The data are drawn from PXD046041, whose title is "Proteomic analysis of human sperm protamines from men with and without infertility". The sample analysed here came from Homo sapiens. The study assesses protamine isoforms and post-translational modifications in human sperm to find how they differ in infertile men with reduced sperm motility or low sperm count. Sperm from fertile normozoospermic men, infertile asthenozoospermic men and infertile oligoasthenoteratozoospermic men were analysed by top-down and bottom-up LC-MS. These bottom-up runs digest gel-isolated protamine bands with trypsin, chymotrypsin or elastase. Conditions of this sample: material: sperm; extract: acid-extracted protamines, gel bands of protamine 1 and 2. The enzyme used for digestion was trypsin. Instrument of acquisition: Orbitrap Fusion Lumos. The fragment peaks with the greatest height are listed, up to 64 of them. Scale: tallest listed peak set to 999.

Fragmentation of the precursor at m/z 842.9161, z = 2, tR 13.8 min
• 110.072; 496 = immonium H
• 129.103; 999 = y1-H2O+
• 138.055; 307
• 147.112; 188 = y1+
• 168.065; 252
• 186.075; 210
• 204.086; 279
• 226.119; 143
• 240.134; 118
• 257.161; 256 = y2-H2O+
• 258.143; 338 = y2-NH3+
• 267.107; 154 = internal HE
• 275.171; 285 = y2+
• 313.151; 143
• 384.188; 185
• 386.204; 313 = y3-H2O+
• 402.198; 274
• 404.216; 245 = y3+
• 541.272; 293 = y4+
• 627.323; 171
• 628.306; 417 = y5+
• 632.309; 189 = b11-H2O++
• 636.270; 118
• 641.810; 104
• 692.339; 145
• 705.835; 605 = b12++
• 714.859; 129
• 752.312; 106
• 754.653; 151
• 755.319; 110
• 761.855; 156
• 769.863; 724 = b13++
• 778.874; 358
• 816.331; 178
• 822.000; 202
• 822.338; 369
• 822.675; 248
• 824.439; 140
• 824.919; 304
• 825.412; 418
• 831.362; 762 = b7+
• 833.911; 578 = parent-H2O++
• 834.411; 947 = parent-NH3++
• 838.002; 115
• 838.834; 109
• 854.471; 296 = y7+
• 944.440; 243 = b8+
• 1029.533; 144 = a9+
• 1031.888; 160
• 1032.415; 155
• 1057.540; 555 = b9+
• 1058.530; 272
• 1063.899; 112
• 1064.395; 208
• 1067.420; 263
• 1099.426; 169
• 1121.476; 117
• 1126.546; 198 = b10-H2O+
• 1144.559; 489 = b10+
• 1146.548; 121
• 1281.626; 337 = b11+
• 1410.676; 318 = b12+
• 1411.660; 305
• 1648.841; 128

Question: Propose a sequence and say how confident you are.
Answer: STNREQDLLSHEQK
Match confidence: near certain
Close rivals: n/a

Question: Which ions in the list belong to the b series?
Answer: b7, b8, b9, b10, b11, b12 and b13.

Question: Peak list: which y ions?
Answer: y1, y2, y3, y4, y5 and y7.